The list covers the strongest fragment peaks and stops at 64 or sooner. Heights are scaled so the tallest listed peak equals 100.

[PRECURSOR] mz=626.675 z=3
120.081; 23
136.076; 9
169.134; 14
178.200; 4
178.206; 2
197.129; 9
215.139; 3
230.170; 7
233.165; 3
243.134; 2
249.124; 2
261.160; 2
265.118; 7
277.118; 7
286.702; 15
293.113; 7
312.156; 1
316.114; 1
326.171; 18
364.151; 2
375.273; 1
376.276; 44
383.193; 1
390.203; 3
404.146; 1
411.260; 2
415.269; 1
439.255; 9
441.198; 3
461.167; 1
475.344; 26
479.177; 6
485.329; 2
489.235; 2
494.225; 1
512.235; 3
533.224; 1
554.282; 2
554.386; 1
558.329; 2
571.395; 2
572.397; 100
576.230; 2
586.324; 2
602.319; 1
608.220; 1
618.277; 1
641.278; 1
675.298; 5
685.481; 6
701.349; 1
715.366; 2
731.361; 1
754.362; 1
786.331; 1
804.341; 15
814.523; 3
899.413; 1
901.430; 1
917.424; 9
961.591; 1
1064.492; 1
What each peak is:
120.08: immonium F
136.08: immonium Y
169.13: internal PV-CO
197.13: internal PV
215.14: internal EL-CO
230.17: whole tag
233.17: internal LF-CO
243.13: internal EL
249.12: internal FE-CO
261.16: internal LF
265.12: a2
277.12: internal FE
286.70: y3++
293.11: b2
312.16: internal DPV
316.11: internal EAD
326.17: internal PVE
364.15: b3
376.28: y1
383.19: internal ADPV
390.20: internal ELF
439.26: internal PVEL
441.20: internal DPVE
461.17: b4-H2O
475.34: y2
479.18: b4
554.39: y3-H2O
572.40: y3
576.23: b5
586.32: internal PVELF
675.30: b6
685.48: y4
715.37: internal PVELFE
786.33: b7-H2O
804.34: b7
814.52: y5
899.41: b8-H2O
917.42: b8
961.59: y6
1064.49: b9
Shortlist:
1) YEADPVELFEIPVK[+229.1629] | 0.99
Elemental formula: C86[13C]4H137N16[15N]O26; Theoretical neutral mass: 1877.0025 Da; Explained intensity: 91%; Backbone bonds with an ion: 12 of 13; Source protein: Glycerophosphocholine phosphodiesterase GPCPD1 (Gpcpd1, Q8C0L9); Location: 388-401; Precursor neutral mass: 1877.003 Da

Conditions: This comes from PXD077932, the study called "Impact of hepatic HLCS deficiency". Derived from Mus musculus. Recorded for this sample: run type: fraction series; material: liver; genotype: Hlcs floxed; time: 24 h fasted; tmt mix: eGFP-injected control and iCre-injected Hlcs liver knockout; fraction: 16. Peptides were generated by digestion with trypsin. How were the spectra acquired? On Orbitrap Fusion Lumos, using HCD.